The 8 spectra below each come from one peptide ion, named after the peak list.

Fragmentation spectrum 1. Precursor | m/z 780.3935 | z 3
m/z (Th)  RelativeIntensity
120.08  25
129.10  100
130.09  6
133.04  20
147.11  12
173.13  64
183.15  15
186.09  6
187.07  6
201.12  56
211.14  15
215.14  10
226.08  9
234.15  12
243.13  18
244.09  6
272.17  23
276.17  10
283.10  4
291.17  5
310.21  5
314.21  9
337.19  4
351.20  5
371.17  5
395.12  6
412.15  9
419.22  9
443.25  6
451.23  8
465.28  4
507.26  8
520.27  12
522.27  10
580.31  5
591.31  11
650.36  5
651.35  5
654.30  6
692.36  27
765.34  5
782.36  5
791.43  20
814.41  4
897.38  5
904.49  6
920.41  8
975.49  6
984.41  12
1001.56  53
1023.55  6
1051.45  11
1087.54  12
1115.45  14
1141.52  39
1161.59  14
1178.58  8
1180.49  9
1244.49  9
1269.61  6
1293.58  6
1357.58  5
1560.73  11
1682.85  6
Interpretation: ENGEVKPPAANAC(cam)PLVTATGAGSK - confident, 99%
Monoisotopic mass: 2338.1587 Da; Error: -0.0 ppm; Neutral mass: 2338.159 Da
Marked peaks:
y(1)-H2O	129.10
y(1)-NH3	130.09
imm(C(cam))	133.04
y(1)	147.11
GAG internal	186.09
b(2)-H2O	226.08
y(2)	234.15
b(2)	244.09
b(3)-H2O	283.10
y(3)	291.17
PLV internal	310.21
LVT internal	314.21
PPAA internal	337.19
C(cam)PL internal	371.17
b(4)-H2O	412.15
y(5)	419.22
PPAAN internal	451.23
y(6)	520.27
PPAANA internal	522.27
y(7)	591.31
y(8)	692.36
y(9)	791.43
b(10)-H2O	975.49
y(11)	1001.56
y(12)	1161.59
b(12)	1178.58
y(18)	1682.85

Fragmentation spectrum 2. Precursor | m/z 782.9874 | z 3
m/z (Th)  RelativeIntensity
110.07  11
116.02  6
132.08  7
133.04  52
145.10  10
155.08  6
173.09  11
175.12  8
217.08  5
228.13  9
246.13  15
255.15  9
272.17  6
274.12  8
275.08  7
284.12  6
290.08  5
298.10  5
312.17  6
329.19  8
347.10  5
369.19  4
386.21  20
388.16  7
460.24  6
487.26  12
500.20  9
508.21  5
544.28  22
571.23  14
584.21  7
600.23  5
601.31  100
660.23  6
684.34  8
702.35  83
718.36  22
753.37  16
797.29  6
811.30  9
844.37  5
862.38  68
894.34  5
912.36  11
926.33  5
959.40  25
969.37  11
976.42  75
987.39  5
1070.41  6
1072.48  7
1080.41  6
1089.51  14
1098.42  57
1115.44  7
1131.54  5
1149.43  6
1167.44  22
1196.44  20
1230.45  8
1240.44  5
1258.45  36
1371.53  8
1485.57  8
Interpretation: ATEC(cam)HPDTGEC(cam)LNC(cam)TGGTGGPR - confident, 99%
Monoisotopic mass: 2345.9423 Da; Error: -0.8 ppm; Neutral mass: 2345.940 Da
Marked peaks:
imm(H)	110.07
imm(C(cam))	133.04
a(2)	145.10
b(2)-H2O	155.08
b(2)	173.09
y(1)	175.12
DT internal	217.08
LN internal	228.13
C(cam)L-CO internal	246.13
y(2)-NH3	255.15
y(2)	272.17
C(cam)L internal	274.12
NC(cam) internal	275.08
b(3)-H2O	284.12
EC(cam) internal	290.08
C(cam)H internal	298.10
y(3)-NH3	312.17
y(3)	329.19
GEC(cam) internal	347.10
y(4)-NH3	369.19
y(4)	386.21
C(cam)LN internal	388.16
y(5)	487.26
PDTGE internal	500.20
y(6)	544.28
y(7)	601.31
PDTGEC(cam) internal	660.23
y(8)-H2O	684.34
y(8)	702.35
b(7)	811.30
y(9)-H2O	844.37
y(9)	862.38
b(8)-H2O	894.34
y(10)-NH3	959.40
b(9)	969.37
y(10)	976.42
y(11)-NH3	1072.48
b(10)-H2O	1080.41
y(11)	1089.51
b(10)	1098.42
a(11)	1230.45
b(11)-H2O	1240.44
b(11)	1258.45
b(12)	1371.53
b(13)	1485.57

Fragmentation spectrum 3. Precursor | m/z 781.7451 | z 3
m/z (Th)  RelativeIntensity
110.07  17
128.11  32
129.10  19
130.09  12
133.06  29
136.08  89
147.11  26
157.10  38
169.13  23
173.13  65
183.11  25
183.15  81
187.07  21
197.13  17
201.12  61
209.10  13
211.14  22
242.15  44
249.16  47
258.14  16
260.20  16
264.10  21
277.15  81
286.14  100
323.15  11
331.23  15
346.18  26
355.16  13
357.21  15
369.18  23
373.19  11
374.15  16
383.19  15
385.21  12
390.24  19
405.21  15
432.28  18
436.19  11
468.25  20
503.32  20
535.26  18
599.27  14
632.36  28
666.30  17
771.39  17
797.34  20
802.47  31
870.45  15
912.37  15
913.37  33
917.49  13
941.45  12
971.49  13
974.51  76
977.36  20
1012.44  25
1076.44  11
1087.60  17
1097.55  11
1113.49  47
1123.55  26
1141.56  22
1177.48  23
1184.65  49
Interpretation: VTYINAHATSTPIGDGIEATAIK - confident, 99%
Monoisotopic mass: 2342.2118 Da; Error: +0.7 ppm; Neutral mass: 2342.213 Da
Marked peaks:
imm(H)	110.07
y(1)-H2O	129.10
y(1)-NH3	130.09
imm(Y)	136.08
y(1)	147.11
a(2)	173.13
b(2)-H2O	183.11
b(2)	201.12
y(2)	260.20
STP internal	286.14
NAH internal	323.15
y(3)	331.23
b(3)-H2O	346.18
ATAI internal	357.21
PIGD internal	383.19
y(4)	432.28
y(5)	503.32
y(6)	632.36
b(15)²⁺	771.39
y(8)	802.47
b(8)	870.45
y(9)	917.49
b(9)	971.49
y(10)	974.51
y(11)	1087.60
b(11)-H2O	1141.56
y(12)	1184.65

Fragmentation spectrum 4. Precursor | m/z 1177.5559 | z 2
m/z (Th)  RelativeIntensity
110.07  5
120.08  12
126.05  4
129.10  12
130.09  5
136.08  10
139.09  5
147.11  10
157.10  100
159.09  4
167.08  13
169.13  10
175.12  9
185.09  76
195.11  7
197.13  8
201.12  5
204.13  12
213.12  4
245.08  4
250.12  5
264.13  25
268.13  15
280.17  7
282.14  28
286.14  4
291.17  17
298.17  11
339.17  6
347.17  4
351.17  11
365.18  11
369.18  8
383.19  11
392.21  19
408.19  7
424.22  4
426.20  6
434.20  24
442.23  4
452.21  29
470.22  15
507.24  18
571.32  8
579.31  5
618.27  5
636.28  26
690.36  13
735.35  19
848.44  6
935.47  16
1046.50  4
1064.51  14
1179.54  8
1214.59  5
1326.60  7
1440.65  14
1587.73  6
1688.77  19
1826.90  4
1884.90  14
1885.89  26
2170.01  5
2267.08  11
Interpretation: SPPSTPVTFNFDESLVEDTSGK - confident, 99%
Monoisotopic mass: 2353.0962 Da; Error: +0.5 ppm; Neutral mass: 2353.097 Da
Marked peaks:
imm(F)	120.08
y(1)-H2O	129.10
y(1)-NH3	130.09
y(1)	147.11
a(2)	157.10
b(2)-H2O	167.08
PV-CO internal	169.13
b(2)	185.09
PP internal	195.11
PV internal	197.13
VT internal	201.12
y(2)	204.13
DE internal	245.08
b(3)-H2O	264.13
PST-H2O internal	268.13
b(3)	282.14
PST internal	286.14
y(3)	291.17
b(4)-H2O	351.17
b(4)	369.18
PPST internal	383.19
y(4)	392.21
a(5)	442.23
b(5)-H2O	452.21
b(5)	470.22
y(5)	507.24
PPSTPV internal	579.31
y(6)-H2O	618.27
y(6)	636.28
y(7)	735.35
y(8)	848.44
y(9)	935.47
y(10)-H2O	1046.50
y(10)	1064.51
y(11)	1179.54
y(12)	1326.60
y(13)	1440.65
y(14)	1587.73
y(15)	1688.77
y(17)	1884.90
y(20)	2170.01
y(21)	2267.08

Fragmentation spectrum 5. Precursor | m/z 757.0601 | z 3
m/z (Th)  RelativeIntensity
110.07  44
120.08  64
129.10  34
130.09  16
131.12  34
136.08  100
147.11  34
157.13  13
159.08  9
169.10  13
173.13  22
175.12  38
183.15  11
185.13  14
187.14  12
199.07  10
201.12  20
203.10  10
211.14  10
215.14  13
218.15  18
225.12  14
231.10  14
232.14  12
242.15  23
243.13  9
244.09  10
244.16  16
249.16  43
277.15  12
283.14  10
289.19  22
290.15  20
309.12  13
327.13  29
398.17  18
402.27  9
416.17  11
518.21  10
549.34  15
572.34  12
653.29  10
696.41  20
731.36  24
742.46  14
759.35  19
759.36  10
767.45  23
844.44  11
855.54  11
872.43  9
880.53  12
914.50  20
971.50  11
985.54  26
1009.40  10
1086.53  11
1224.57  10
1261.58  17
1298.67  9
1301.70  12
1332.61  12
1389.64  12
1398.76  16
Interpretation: LQDGAHHIVDSSELAFFLAAK - confident, 99%
Monoisotopic mass: 2268.1539 Da; Error: +2.0 ppm; Neutral mass: 2268.158 Da
Marked peaks:
imm(H)	110.07
imm(F)	120.08
y(1)-H2O	129.10
y(1)-NH3	130.09
y(1)	147.11
y(2)-NH3	201.12
y(2)	218.15
b(2)-NH3	225.12
b(2)	242.15
DGA internal	244.09
y(3)	289.19
y(4)	402.27
y(5)	549.34
y(6)	696.41
a(7)	731.36
b(7)	759.35
y(7)	767.45
a(8)	844.44
b(8)	872.43
y(8)	880.53
b(9)	971.50
b(10)	1086.53
y(12)	1298.67
b(13)	1389.64

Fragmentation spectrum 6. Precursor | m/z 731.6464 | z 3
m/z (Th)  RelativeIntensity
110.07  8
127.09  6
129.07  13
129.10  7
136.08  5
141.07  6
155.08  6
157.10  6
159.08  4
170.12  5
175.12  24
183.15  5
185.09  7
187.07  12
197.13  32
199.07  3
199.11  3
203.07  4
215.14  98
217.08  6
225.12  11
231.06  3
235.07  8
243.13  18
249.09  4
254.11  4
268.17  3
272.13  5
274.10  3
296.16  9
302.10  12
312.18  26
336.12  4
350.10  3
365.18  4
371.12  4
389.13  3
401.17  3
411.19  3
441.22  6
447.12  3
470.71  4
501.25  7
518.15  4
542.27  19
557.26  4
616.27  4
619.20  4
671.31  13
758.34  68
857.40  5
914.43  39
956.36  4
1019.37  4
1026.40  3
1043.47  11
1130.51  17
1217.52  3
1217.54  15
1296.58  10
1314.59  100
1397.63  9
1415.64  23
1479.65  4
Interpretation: EIADDSM(ox)TPSSEGVSETEHR - confident, 99%
Monoisotopic mass: 2191.9175 Da; Error: -0.1 ppm; Neutral mass: 2191.917 Da
Marked peaks:
imm(H)	110.07
GV-CO internal	129.10
GV internal	157.10
AD-CO internal	159.08
y(1)	175.12
PS internal	185.09
AD internal	187.07
SE-H2O internal	199.07
TP internal	199.11
DS internal	203.07
a(2)	215.14
SE internal	217.08
b(2)-H2O	225.12
DD internal	231.06
SM(ox) internal	235.07
b(2)	243.13
M(ox)T internal	249.09
SEG internal	274.10
b(3)-H2O	296.16
ADD internal	302.10
y(2)	312.18
SM(ox)T internal	336.12
DSM(ox) internal	350.10
ADDS internal	389.13
PSSE internal	401.17
b(4)-H2O	411.19
y(3)	441.22
y(4)	542.27
PSSEGV internal	557.26
y(5)	671.31
y(6)	758.34
y(8)	914.43
y(9)	1043.47
y(10)	1130.51
y(11)	1217.54
y(12)-H2O	1296.58
y(12)	1314.59
y(13)-H2O	1397.63
y(13)	1415.64

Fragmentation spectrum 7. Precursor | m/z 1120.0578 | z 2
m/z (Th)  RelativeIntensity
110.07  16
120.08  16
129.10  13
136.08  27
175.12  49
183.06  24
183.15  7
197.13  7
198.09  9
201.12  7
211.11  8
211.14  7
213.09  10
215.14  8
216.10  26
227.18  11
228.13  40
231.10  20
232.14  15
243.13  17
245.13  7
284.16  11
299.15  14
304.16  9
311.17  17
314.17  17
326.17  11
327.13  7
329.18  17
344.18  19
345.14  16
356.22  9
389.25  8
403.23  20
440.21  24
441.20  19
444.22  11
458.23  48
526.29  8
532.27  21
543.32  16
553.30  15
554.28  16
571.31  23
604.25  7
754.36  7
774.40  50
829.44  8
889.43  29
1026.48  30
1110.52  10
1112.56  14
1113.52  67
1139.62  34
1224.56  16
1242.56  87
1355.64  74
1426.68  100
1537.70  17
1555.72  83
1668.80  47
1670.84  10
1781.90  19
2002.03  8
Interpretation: LNTELLEAIESHDLEEVER - confident, 99%
Monoisotopic mass: 2238.1016 Da; Error: -0.2 ppm; Neutral mass: 2238.101 Da
Marked peaks:
imm(H)	110.07
y(1)	175.12
NT-H2O internal	198.09
b(2)-NH3	211.11
TE-H2O internal	213.09
EL-CO internal	215.14
NT internal	216.10
LL internal	227.18
b(2)	228.13
TE internal	231.10
EL internal	243.13
y(2)	304.16
b(3)-H2O	311.17
LEA internal	314.17
TEL-H2O internal	326.17
NTE-H2O internal	327.13
b(3)	329.18
TEL internal	344.18
NTE internal	345.14
ELL internal	356.22
y(3)	403.23
b(4)-H2O	440.21
b(4)-NH3	441.20
b(4)	458.23
y(4)	532.27
b(5)-H2O	553.30
b(5)-NH3	554.28
b(5)	571.31
y(6)	774.40
y(7)	889.43
y(8)	1026.48
y(9)	1113.52
y(10)-H2O	1224.56
y(10)	1242.56
y(11)	1355.64
y(12)	1426.68
y(13)-H2O	1537.70
y(13)	1555.72
y(14)	1668.80
y(15)	1781.90

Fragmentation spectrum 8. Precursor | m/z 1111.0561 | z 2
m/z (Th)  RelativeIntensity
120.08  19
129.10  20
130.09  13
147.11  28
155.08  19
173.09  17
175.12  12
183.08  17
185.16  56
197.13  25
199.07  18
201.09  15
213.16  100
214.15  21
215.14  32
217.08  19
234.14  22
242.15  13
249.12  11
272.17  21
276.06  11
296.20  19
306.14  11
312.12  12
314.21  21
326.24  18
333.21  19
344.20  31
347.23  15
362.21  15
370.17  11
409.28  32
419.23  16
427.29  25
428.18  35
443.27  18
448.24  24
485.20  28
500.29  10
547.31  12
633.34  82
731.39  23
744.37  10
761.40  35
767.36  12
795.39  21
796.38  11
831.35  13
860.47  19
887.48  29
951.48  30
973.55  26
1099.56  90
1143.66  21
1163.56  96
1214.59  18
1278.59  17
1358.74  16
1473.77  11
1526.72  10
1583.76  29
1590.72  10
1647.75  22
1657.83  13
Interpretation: LVITFGPSQDPDGVTM(ox)VDSVK - confident, 99%
Monoisotopic mass: 2220.0984 Da; Error: -0.3 ppm; Neutral mass: 2220.098 Da
Marked peaks:
imm(F)	120.08
y(1)-H2O	129.10
y(1)-NH3	130.09
y(1)	147.11
a(2)	185.16
b(2)	213.16
VIT-H2O internal	296.20
TFG internal	306.14
VIT internal	314.21
b(3)	326.24
y(3)	333.21
ITF-H2O internal	344.20
ITF internal	362.21
GPSQ internal	370.17
b(4)-H2O	409.28
ITFG internal	419.23
b(4)	427.29
PSQD internal	428.18
y(4)	448.24
y(5)	547.31
y(7)	795.39
y(9)-CH4SO	887.48
y(9)	951.48
y(11)-CH4SO	1099.56
y(11)	1163.56
y(12)-CH4SO	1214.59
y(12)	1278.59
y(15)-CH4SO	1526.72
y(16)-CH4SO	1583.76
y(15)	1590.72
y(16)	1647.75

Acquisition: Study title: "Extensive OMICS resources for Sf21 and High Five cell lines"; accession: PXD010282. Species listed for the study: Spodoptera frugiperda and Trichoplusia ni. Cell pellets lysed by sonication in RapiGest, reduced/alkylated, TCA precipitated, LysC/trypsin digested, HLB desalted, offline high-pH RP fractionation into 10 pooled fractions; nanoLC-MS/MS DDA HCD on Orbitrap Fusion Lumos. Proteolysis was carried out with trypsin. Processing: isotope clusters collapsed and converted to charge 1; other peaks left as measured.